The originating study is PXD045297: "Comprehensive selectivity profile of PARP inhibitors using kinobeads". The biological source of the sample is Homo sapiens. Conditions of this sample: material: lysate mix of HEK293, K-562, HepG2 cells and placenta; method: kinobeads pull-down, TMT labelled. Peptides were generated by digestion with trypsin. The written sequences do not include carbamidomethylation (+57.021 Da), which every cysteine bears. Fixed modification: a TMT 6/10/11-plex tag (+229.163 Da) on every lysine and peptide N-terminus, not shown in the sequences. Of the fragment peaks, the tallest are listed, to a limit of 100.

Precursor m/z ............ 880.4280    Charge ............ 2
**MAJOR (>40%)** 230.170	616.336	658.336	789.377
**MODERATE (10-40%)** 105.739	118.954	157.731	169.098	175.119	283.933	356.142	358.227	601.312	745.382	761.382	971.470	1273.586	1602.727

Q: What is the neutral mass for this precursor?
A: Take the m/z, subtract 1.00728, multiply what remains by 2, and you get 1758.841 Da.

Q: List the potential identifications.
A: QENGMPEEPATTAR
Estimated confidence: high, 99%

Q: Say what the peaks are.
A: 169.10 is PA internal, 175.12 is y1, 230.17 is whole tag, 356.14 is PEE internal, 358.23 is b1, 601.31 is b3, 616.34 is y6, 658.34 is b4, 745.38 is y7, 761.38 is a5, 789.38 is b5, 971.47 is y9, 1273.59 is y12

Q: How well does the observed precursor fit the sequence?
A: m/z (calc) = 880.4278; error = +0.3 ppm.

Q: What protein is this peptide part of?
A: Serine/threonine-protein kinase PAK 4 (PAK4, O96013), residues 113 to 126.

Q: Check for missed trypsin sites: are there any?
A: No site was missed.

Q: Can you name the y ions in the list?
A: y1, y6, y7, y9 and y12.